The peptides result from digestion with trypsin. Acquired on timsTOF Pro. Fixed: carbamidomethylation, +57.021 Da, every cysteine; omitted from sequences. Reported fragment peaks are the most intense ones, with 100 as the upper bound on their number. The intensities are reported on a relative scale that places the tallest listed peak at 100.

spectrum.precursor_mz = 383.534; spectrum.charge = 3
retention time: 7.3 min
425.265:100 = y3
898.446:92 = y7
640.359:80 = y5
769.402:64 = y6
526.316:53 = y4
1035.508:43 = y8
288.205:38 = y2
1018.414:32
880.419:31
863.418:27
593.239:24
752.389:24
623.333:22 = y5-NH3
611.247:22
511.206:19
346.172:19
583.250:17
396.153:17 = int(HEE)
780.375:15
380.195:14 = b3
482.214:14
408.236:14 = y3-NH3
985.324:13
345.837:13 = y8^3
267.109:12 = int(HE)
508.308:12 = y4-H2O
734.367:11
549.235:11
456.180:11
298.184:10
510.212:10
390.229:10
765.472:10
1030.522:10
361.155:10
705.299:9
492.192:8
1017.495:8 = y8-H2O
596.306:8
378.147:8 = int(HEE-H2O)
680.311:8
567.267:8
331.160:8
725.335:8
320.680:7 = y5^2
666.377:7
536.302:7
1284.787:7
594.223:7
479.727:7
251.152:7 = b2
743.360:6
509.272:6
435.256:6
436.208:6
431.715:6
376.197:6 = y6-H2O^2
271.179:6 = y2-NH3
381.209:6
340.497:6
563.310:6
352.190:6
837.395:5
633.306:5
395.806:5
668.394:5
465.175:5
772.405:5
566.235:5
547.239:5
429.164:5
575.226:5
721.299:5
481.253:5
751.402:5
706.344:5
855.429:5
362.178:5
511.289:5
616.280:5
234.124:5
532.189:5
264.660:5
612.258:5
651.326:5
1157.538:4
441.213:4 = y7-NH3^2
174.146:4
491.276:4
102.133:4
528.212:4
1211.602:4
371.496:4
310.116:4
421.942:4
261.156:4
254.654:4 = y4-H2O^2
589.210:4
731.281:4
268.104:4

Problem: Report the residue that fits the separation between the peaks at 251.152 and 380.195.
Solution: The match is glutamate (E): gap 129.043, residue mass 129.043.

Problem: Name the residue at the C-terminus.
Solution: Arginine, symbol R.

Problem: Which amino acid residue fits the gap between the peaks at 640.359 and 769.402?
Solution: The match is glutamate (E): gap 129.043, residue mass 129.043.

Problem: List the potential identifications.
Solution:
* LHEENTHLR, probability 0.99